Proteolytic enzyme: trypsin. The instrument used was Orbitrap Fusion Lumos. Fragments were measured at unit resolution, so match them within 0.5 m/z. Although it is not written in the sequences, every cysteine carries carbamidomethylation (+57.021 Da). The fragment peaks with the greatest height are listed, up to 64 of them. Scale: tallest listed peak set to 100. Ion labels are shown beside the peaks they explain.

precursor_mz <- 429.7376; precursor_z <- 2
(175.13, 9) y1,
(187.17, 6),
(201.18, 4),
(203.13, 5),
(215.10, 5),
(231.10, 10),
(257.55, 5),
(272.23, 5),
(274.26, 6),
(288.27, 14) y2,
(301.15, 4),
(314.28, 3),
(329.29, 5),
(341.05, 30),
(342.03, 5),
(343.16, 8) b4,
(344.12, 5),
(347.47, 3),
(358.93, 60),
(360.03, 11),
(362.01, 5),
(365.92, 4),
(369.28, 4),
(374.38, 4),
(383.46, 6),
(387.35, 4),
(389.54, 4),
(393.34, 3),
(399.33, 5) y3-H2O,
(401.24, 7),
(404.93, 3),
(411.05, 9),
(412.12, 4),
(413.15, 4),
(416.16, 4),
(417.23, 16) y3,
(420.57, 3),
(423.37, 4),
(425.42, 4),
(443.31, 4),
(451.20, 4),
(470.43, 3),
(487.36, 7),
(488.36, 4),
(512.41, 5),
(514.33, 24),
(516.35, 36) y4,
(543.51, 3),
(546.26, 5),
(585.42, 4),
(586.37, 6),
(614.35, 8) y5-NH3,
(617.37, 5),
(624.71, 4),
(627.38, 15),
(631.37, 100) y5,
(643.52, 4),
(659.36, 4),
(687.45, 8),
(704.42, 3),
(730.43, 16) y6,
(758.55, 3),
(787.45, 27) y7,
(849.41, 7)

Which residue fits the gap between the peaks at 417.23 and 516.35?
The interval measures 99.12 and matches valine (V), residue mass 99.07.

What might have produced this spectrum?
{"AGVDVEIR": "confident"}